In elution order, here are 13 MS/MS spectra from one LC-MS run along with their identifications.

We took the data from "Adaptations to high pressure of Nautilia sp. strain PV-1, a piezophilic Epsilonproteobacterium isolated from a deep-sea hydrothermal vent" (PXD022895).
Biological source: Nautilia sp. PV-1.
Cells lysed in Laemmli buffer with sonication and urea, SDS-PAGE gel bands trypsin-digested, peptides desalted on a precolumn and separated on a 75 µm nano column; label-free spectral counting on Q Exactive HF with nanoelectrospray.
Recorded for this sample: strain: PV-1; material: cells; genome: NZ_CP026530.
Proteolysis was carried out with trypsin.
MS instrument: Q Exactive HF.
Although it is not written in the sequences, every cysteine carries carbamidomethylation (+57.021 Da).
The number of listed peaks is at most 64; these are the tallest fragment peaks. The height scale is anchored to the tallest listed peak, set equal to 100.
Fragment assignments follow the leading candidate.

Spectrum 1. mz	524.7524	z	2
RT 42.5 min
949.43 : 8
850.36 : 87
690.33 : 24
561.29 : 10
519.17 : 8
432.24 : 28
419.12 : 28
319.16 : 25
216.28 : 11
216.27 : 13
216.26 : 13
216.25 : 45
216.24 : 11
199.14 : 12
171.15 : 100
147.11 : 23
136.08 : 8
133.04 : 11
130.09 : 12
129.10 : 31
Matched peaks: y1 = 147.11, y3 = 319.16, y4 = 432.24, y5 = 561.29, y6 = 690.33, y7 = 850.36, y8 = 949.43, b2 = 199.14, y1-H2O = 129.10, y1-NH3 = 130.09, a2 = 171.15, CEE internal = 419.12, immonium C(cam) = 133.04
Peptide: VVCEELGDK
Chance of being right: 99%
Competing matches: none found
Mass error: -0.4 ppm | Order not shown by the fragments: G7-D8

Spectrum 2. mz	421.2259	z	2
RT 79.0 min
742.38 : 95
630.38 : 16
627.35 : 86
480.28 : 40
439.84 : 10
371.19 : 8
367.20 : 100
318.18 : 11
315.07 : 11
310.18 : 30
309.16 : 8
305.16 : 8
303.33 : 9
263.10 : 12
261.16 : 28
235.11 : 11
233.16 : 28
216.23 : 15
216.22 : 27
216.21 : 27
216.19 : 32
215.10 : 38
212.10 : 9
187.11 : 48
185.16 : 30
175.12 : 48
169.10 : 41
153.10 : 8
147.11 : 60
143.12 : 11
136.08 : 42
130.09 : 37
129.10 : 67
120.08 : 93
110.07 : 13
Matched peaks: y1 = 147.11, y2 = 310.18, y3 = 367.20, y4 = 480.28, y5 = 627.35, y6 = 742.38, b2 = 215.10, y1-H2O = 129.10, y1-NH3 = 130.09, a2 = 187.11, FI-CO internal = 233.16, DF-CO internal = 235.11, FI internal = 261.16, DF internal = 263.10, FIG internal = 318.18, immonium F = 120.08, immonium Y = 136.08
Peptide: VDFIGYK
Chance of being right: 99%
Competing matches: none found
Mass error: -1.1 ppm | Order not shown by the fragments: none

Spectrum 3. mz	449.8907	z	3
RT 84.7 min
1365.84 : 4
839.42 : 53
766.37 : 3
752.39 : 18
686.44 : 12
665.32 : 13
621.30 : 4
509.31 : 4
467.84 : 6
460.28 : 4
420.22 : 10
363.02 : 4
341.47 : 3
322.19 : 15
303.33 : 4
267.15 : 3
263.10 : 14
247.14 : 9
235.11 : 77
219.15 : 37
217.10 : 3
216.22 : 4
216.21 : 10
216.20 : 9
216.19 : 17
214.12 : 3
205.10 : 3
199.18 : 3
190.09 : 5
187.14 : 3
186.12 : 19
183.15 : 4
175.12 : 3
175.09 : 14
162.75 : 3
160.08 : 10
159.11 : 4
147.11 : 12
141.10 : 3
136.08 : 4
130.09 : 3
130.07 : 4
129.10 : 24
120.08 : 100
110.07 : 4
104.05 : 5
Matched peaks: y1 = 147.11, y4 = 509.31, y7 = 752.39, y8 = 839.42, y8²⁺ = 420.22, b2 = 263.10, y1-H2O = 129.10, y1-NH3 = 130.09, a2 = 235.11, FV-CO internal = 219.15, FV internal = 247.14, immonium F = 120.08
Peptide: DFFVSGGESFKK
Chance of being right: 90%
Competing matches: none found
Mass error: -0.3 ppm | Order not shown by the fragments: D1-F2, F3-V4, G6-E8, S9-K11

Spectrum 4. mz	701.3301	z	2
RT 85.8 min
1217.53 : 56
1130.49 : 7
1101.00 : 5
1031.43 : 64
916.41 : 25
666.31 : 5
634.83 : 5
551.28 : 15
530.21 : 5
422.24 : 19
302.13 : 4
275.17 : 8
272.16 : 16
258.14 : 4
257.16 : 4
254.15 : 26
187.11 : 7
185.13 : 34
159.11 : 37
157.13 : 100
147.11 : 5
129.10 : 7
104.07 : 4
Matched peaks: y1 = 147.11, y2 = 275.17, y3 = 422.24, y4 = 551.28, y5 = 666.31, y7 = 916.41, y8 = 1031.43, y9 = 1130.49, y10 = 1217.53, b2 = 185.13, b3 = 272.16, y1-H2O = 129.10, y2-H2O = 257.16, y2-NH3 = 258.14, b3-H2O = 254.15, a2 = 157.13, SV-CO internal = 159.11, SV internal = 187.11, SVD internal = 302.13
Peptide: AISVDSYDEFQK
Chance of being right: 99%
Competing matches: none found
Mass error: -0.2 ppm | Order not shown by the fragments: A1-I2, S6-Y7

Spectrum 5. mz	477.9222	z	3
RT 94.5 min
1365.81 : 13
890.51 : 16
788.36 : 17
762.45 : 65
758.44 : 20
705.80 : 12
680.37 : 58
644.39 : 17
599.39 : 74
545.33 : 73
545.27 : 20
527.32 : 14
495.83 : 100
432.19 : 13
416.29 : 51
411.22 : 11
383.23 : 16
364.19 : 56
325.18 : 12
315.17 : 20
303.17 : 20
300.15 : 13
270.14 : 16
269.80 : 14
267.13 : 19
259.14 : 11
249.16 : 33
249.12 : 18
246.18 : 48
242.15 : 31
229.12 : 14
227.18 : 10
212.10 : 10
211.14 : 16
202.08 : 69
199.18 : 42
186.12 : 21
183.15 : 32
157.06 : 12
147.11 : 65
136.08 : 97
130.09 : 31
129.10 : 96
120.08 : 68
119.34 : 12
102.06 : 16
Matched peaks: y1 = 147.11, y2 = 246.18, y4 = 416.29, y5 = 545.33, y6 = 644.39, y7 = 758.44, b2 = 186.12, b4 = 432.19, b5 = 545.27, b7 = 788.36, y1-H2O = 129.10, y1-NH3 = 130.09, y5-H2O = 527.32, EGI internal = 300.15, immonium E = 102.06
Peptide: GKMDIENVEGIVK
Chance of being right: 99%
Competing matches: none found
Mass error: +0.6 ppm | Order not shown by the fragments: G1-K2, M3-D4, G10-I11

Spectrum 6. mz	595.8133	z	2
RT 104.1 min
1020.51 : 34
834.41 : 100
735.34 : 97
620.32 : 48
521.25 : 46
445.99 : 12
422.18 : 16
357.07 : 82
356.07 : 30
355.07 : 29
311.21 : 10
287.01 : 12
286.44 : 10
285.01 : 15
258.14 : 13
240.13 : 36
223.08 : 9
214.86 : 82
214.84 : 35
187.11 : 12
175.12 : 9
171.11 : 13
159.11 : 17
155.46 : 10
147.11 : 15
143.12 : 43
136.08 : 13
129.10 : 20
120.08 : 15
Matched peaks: y1 = 175.12, y3 = 422.18, y4 = 521.25, y5 = 620.32, y6 = 735.34, y7 = 834.41, y9 = 1020.51, b2 = 171.11, b3 = 258.14, b3-H2O = 240.13, a2 = 143.12, SV-CO internal = 159.11, SV internal = 187.11
Peptide: GLSVVDVVCSR
Chance of being right: 99%
Competing matches: none found
Mass error: -0.4 ppm | Order not shown by the fragments: G1-L2, C9-S10

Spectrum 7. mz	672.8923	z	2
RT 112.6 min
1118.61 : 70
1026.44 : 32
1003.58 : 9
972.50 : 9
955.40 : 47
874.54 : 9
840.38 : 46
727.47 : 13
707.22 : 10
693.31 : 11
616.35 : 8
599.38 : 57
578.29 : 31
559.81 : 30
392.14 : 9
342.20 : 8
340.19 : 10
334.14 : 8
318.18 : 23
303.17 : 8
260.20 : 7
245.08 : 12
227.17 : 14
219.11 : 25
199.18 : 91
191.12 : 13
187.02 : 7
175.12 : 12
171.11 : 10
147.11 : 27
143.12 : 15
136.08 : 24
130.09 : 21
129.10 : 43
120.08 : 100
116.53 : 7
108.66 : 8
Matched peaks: y1 = 147.11, y2 = 260.20, y5 = 599.38, y6 = 727.47, y7 = 874.54, y8 = 1003.58, y9 = 1118.61, y9²⁺ = 559.81, y10²⁺ = 616.35, b2 = 227.17, b3 = 342.20, b8 = 972.50, y1-H2O = 129.10, y1-NH3 = 130.09, a2 = 199.18, DE internal = 245.08, PEI internal = 340.19, DEF internal = 392.14, immonium F = 120.08
Peptide: LIDEFKPEILK
Chance of being right: 99%
Competing matches: none found
Mass error: -0.0 ppm | Order not shown by the fragments: P7-E8

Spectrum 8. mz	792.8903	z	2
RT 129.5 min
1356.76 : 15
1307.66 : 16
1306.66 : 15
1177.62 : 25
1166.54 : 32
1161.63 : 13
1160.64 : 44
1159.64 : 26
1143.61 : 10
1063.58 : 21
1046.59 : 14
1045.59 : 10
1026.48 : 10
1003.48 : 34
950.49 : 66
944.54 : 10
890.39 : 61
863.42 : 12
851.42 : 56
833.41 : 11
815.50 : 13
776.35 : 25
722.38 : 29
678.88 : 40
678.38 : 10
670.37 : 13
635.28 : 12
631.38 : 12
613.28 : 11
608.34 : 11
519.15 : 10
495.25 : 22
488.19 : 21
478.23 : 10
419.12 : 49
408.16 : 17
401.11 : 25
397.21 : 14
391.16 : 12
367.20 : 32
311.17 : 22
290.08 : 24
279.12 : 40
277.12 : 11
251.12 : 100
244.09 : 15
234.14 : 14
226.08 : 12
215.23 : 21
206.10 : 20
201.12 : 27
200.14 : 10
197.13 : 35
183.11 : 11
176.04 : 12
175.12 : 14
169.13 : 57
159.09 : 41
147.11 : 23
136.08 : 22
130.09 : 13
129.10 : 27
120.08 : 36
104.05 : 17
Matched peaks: y1 = 147.11, y3 = 367.20, y4 = 495.25, y5 = 608.34, y6 = 722.38, y7 = 851.42, y8 = 950.49, y9 = 1063.58, y10 = 1177.62, y11 = 1306.66, b2 = 279.12, b3 = 408.16, b5 = 635.28, y1-H2O = 129.10, y1-NH3 = 130.09, y4-NH3 = 478.23, y7-H2O = 833.41, a2 = 251.12, FEN internal = 391.16, immonium M = 104.05, immonium F = 120.08, immonium Y = 136.08, y11 M+1 = 1307.66
Peptide: MFENLVENIQGYK
Chance of being right: 99%
Competing matches: none found
Mass error: +0.4 ppm | Order not shown by the fragments: M1-F2, G11-Y12

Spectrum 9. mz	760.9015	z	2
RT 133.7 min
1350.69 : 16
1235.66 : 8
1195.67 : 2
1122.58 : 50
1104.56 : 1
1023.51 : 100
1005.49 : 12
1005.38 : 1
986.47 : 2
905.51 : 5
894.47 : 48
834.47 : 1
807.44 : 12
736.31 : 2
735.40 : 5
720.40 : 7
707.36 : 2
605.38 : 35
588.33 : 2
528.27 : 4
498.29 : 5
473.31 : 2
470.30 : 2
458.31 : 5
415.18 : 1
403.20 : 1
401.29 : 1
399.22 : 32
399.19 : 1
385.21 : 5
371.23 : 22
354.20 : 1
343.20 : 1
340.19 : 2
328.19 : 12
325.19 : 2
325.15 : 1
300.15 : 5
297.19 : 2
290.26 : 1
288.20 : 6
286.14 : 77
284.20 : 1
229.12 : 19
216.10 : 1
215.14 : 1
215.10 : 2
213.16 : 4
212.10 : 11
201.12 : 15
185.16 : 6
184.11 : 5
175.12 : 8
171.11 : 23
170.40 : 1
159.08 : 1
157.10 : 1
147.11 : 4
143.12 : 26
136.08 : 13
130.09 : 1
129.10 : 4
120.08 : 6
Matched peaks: y1 = 175.12, y2 = 288.20, y3 = 401.29, y4 = 458.31, y5 = 605.38, y6 = 720.40, y7 = 807.44, y8 = 894.47, y9 = 1023.51, y10 = 1122.58, y11 = 1235.66, y12 = 1350.69, b2 = 171.11, b3 = 286.14, b4 = 399.22, b5 = 498.29, y9-H2O = 1005.49, y10-H2O = 1104.56, a2 = 143.12, a4 = 371.23, a5 = 470.30, LV-CO internal = 185.16, DL-CO internal = 201.12, LV internal = 213.16, VD internal = 215.10, DL internal = 229.12, GLL internal = 284.20, VDL internal = 328.19, immonium F = 120.08
Peptide: AVDLVESSDFGLLR
Chance of being right: 99%
Competing matches: none found
Mass error: +0.1 ppm | Order not shown by the fragments: A1-V2

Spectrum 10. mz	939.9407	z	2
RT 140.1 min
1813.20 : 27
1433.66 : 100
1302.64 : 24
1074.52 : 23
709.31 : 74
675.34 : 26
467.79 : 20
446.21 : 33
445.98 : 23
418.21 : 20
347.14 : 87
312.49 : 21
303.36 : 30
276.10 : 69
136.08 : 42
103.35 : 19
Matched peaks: y5 = 675.34, y10 = 1074.52, y12 = 1302.64, y13 = 1433.66, b3 = 276.10, b4 = 347.14, b5 = 446.21, a5 = 418.21, immonium Y = 136.08
Peptide: GAM[+15.9949]AVMDIADAAAHYLDK
Chance of being right: 90%
Competing matches: none found
Mass error: +0.9 ppm | Order not shown by the fragments: G1-M3, D7-I8, A9-A13, H14-K18

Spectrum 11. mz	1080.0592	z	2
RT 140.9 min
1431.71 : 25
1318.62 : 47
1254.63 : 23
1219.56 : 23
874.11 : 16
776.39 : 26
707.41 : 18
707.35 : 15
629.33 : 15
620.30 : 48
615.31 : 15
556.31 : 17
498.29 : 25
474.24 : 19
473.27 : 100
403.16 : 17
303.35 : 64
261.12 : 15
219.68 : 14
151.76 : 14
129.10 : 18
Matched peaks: y4 = 473.27, y5 = 620.30, y7 = 776.39, y11 = 1219.56, y12 = 1318.62, y13 = 1431.71, b4 = 403.16, b6 = 615.31, y1-H2O = 129.10, y5-CH4SO = 556.31, y12-CH4SO = 1254.63, y13-H2O²⁺ = 707.35
Peptide: MVDGVLLLVDAQEGVM[+15.9949]PQTK
Chance of being right: 90%
Competing matches: none found
Mass error: +1.1 ppm | Order not shown by the fragments: M1-G4, V5-L6, D10-E13, G14-V15, P17-K20

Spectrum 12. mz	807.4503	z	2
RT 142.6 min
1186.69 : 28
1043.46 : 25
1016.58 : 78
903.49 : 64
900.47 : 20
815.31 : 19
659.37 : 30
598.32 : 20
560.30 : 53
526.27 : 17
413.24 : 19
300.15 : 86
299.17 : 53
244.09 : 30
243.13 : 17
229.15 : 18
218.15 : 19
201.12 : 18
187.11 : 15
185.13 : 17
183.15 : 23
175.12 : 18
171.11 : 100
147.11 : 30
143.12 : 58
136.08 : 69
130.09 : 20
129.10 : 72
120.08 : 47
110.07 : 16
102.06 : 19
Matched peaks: y1 = 147.11, y5 = 560.30, y6 = 659.37, y8 = 903.49, y9 = 1016.58, y11 = 1186.69, b2 = 185.13, b3 = 299.17, b6 = 598.32, y1-H2O = 129.10, y1-NH3 = 130.09, EGI internal = 300.15, EGII internal = 413.24, immonium E = 102.06
Peptide: LANEGIIMIVAQVDK
Chance of being right: 99%
Competing matches: none found
Mass error: +0.1 ppm | Order not shown by the fragments: L1-A2, G5-I6, M8-I9, A11-D14

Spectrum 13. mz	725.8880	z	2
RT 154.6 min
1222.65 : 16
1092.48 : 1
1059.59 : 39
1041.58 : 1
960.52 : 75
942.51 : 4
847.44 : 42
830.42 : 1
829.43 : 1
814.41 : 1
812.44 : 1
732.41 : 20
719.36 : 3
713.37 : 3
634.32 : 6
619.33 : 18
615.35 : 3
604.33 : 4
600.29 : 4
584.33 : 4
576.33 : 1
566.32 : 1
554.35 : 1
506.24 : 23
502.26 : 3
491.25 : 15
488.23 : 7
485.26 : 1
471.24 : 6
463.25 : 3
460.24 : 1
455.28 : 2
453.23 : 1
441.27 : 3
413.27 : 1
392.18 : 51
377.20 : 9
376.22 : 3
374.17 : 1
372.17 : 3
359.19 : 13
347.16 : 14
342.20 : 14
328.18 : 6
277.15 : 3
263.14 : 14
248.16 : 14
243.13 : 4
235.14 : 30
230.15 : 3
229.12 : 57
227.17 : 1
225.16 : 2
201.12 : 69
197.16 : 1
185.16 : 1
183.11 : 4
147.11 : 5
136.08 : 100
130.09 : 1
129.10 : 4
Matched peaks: y1 = 147.11, y2 = 248.16, y3 = 377.20, y4 = 506.24, y5 = 619.33, y6 = 732.41, y7 = 847.44, y8 = 960.52, y9 = 1059.59, y10 = 1222.65, b2 = 229.12, b3 = 392.18, b4 = 491.25, b5 = 604.33, b6 = 719.36, y1-H2O = 129.10, y1-NH3 = 130.09, y2-H2O = 230.15, y3-H2O = 359.19, y4-H2O = 488.23, y7-H2O = 829.43, y8-H2O = 942.51, y9-H2O = 1041.58, b3-H2O = 374.17, a2 = 201.12, a4 = 463.25, a5 = 576.33, LL internal = 227.17, YV-CO internal = 235.14, LE internal = 243.13, YV internal = 263.14, LY internal = 277.15, VLD internal = 328.18, LDL internal = 342.20, LEE internal = 372.17, LYV internal = 376.22, VLDL internal = 441.27, LDLL internal = 455.28, DLLE internal = 471.24, LLEE internal = 485.26, immonium Y = 136.08
Peptide: DLYVLDLLEETK
Chance of being right: 99%
Competing matches: none found
Mass error: +0.8 ppm | Order not shown by the fragments: D1-L2